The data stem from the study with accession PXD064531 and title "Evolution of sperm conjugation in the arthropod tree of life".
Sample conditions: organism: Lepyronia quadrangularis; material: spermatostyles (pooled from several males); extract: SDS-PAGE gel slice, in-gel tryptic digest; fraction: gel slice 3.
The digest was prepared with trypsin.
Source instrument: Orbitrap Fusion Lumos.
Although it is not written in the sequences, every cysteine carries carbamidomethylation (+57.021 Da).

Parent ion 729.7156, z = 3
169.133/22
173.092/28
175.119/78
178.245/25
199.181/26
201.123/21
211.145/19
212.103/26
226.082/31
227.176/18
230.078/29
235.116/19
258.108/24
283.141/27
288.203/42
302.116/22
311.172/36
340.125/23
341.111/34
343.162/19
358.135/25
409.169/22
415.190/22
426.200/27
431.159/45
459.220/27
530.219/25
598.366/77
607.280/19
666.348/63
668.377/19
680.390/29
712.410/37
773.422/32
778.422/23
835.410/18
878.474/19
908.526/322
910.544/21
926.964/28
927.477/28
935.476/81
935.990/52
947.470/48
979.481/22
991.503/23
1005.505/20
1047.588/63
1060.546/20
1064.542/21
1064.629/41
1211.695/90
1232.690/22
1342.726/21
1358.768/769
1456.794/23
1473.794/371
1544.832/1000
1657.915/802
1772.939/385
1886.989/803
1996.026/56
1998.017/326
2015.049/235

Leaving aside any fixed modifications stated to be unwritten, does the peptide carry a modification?
No modifications to list.

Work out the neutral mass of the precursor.
2186.125 Da, i.e. (m/z − 1.00728) × 3.

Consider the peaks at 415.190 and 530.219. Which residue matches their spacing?
The spacing comes out at 115.029. That corresponds to aspartate (D), residue mass 115.027.

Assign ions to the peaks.
175.119 = y1 +R | 288.203 = y2 +I | 598.366 = y5 +PVN | 712.410 = y6 +N | 908.526 = y8 +PV | 1064.629 = y9 +R | 1211.695 = y10 +F | 1358.768 = y11 +F | 1473.794 = y12 +D | 1544.832 = y13 +A | 1657.915 = y14 +I | 1772.939 = y15 +D | 415.190 = b4 | 530.219 = b5 +D | 212.103 = int NP | 311.172 = int PVN

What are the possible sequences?
1. ANQTDIADFFRPVNPVNIR, 99%

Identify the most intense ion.
At m/z 1544.832: y13, corresponding to the last 13 residues (ADFFRPVNPVNIR), charge 1+.

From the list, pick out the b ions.
b4 and b5.

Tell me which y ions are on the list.
y1, y2, y5, y6, y8, y9, y10, y11, y12, y13, y14 and y15.